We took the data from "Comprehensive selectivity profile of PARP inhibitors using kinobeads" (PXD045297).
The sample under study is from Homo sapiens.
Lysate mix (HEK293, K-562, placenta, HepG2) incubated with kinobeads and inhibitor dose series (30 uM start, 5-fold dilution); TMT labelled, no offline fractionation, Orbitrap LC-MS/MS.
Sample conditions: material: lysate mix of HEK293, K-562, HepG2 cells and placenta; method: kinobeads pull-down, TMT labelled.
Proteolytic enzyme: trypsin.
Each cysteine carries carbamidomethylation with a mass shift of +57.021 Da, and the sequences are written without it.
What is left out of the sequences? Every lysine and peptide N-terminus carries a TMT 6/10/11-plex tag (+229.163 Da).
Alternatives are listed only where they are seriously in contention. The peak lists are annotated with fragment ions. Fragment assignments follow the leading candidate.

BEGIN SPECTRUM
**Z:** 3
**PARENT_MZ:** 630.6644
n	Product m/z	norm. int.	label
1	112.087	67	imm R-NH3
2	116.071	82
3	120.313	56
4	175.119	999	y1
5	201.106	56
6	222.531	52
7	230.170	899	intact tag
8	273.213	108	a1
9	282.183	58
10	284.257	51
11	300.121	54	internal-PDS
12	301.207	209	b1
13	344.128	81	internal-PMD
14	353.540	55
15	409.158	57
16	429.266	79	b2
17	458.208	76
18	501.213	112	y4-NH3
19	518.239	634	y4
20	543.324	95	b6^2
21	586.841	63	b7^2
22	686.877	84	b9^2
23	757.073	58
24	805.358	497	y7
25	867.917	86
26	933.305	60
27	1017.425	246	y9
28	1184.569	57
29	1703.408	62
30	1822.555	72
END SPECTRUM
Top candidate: AQSKPDSAEPMDR
Reliability: 99%
Alternative assignments: none found
Modifications: only the fixed ones; Intensity explained: 82%; Cleavages seen: 7 of 12; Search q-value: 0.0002; Protein match: Hepatocyte growth factor receptor (MET, P08581); Residues: 347-359; Protein's organism: Homo sapiens; Neutral mass: 1888.971 Da; Termini: one end was not made by the enzyme